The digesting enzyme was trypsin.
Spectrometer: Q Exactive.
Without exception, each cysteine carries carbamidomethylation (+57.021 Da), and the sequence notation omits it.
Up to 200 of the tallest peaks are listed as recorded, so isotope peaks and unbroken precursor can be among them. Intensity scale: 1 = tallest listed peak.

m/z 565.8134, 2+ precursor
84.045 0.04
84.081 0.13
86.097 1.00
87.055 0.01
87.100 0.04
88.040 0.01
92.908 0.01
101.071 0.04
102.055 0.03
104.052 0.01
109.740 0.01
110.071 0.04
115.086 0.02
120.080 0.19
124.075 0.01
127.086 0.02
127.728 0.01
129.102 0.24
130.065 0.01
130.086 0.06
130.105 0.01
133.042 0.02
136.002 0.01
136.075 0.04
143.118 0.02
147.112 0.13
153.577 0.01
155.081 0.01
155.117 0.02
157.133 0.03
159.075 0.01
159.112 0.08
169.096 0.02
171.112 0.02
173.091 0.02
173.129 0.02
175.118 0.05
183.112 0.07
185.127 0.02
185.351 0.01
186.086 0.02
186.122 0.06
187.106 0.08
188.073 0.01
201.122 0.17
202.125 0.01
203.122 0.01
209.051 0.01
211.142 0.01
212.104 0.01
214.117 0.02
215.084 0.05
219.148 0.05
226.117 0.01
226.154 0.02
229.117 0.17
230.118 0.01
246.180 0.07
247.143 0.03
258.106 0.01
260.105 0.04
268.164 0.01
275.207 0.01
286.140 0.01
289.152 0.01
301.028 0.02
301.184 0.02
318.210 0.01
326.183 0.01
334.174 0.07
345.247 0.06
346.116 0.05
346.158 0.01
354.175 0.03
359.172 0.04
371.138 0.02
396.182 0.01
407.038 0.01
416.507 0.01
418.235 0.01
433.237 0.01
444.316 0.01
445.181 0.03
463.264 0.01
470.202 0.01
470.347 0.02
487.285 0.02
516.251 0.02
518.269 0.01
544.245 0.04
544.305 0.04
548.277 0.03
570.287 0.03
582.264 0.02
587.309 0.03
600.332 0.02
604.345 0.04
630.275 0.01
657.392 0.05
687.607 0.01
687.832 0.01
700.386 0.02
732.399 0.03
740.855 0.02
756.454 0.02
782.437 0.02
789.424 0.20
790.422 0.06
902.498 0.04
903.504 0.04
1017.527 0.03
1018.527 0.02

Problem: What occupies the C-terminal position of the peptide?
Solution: The residue is lysine (K).

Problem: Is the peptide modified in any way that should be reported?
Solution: None.

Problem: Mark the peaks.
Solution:
mz,ion
84.045,Imm-Q-NH3
84.081,Imm-K-NH3
86.097,Imm-L/I
87.100,Imm-L/I iso1
88.040,Imm-D
101.071,Imm-Q
129.102,y1-H2O
130.086,y1-NH3
130.105,y1-H2O iso1
133.042,Imm-C(cam)
143.118,internal IG-CO
147.112,y1
171.112,internal IG
186.086,internal GQ
201.122,a2
202.125,a2 iso1
229.117,b2
230.118,b2 iso1
246.180,y2
260.105,internal CV
286.140,internal DIG
345.247,y3
346.116,internal GQC
359.172,internal CVV
444.316,y4
445.181,internal GQCV
604.345,y5
732.399,y6
789.424,y7
790.422,y7 iso1
1017.527,y9
1018.527,y9 iso1

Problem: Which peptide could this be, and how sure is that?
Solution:
1. LDIGQCVVVK (high, 99%)

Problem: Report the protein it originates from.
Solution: UDP-2,3-diacylglucosamine pyrophosphatase (NITMOv2_3535, A0A0K2GH48), residues 172 to 181.

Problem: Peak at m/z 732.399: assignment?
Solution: m/z 732.399 = y6; the last 6 residues (QCVVVK), charge 1+.

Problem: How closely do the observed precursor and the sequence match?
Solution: The error is -3.8 ppm relative to the theoretical m/z of 565.8155.